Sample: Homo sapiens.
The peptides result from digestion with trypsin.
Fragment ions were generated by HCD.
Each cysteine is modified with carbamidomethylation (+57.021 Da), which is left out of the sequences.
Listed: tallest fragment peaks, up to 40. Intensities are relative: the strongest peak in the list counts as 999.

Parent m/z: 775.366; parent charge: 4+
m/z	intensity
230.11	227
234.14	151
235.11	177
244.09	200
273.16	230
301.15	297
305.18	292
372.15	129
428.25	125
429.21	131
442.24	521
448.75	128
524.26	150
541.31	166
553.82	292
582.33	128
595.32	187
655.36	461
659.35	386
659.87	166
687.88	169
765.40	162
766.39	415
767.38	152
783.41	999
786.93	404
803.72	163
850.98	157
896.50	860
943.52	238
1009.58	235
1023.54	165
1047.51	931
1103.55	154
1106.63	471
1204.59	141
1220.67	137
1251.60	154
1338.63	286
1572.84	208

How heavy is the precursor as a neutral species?
3097.435 Da; that is (m/z − 1.00728) times 4.

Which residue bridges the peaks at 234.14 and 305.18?
For a gap of 71.04, the match is alanine (A), with residue mass 71.04.

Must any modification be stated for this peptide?
None to report.

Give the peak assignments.
230.11,b3
234.14,y2
235.11,int(FS)
244.09,int(QD)
273.16,a4
301.15,b4
305.18,y3
372.15,int(GAQD)
429.21,b5
442.24,y4
448.75,y8²⁺
541.31,y5
553.82,y10²⁺
582.33,y11²⁺
655.36,y6
687.88,y14²⁺
765.40,y7-H2O
766.39,y7-NH3
783.41,y7
786.93,y16²⁺
850.98,y17²⁺
896.50,y8
943.52,y19²⁺
1009.58,y9
1023.54,y20²⁺
1103.55,y21²⁺
1106.63,y10
1204.59,y23²⁺
1220.67,y12
1572.84,y16

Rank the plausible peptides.
ATGAQDFSDCCGQKPTGPGGPLIQNVHASK
Chance of being right: 0.99

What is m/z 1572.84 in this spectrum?
At m/z 1572.84 the ion is y16, which denotes the last 16 residues (PTGPGGPLIQNVHASK), charge 1+.